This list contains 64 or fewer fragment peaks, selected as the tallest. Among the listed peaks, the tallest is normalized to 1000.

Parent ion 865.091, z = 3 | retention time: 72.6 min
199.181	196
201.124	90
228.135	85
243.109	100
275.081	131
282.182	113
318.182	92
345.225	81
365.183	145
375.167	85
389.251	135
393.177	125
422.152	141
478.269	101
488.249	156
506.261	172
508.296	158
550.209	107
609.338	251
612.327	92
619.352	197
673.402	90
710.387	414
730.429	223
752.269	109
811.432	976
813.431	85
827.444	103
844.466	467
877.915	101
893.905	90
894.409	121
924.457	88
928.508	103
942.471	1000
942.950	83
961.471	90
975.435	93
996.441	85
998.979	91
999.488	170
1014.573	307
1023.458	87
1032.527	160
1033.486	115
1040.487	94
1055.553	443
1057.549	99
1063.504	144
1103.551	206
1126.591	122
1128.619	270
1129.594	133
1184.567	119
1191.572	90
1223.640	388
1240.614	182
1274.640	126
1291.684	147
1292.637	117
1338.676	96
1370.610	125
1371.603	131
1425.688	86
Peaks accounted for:
y_8	942.471
y_7	811.432
y_9	1055.553
y_6	710.387
y_11	1223.640
y_5	609.338
b_6	619.352
b_5	506.261
y_4	508.296
b_5-18	488.249
a_4	365.183
internal-C[Carbamidomethyl]NF	422.152
b_12 M+1	1371.603
internal-C[Carbamidomethyl]N	275.081
b_4	393.177
b_12	1370.610
y_10	1126.591
internal-PAL	282.182
internal-C[Carbamidomethyl]NFQ	550.209
a_5	478.269
y_12	1338.676
b_9	1040.487
internal-GFL	318.182
y_11^2+	612.327
y_8-18	924.457
b_9-17	1023.458
y_13	1425.688
b_4-18	375.167
y_3	345.225
Top candidate: STGFLIC[Carbamidomethyl]NFQSDPALMTTTYAVR
Probability: 99%
Runners-up: -
Formula: C114H177N29O36S2
Share of listed intensity explained: 56%
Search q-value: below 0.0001

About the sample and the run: Digestion protease: trypsin. Spectra were acquired by HCD fragmentation.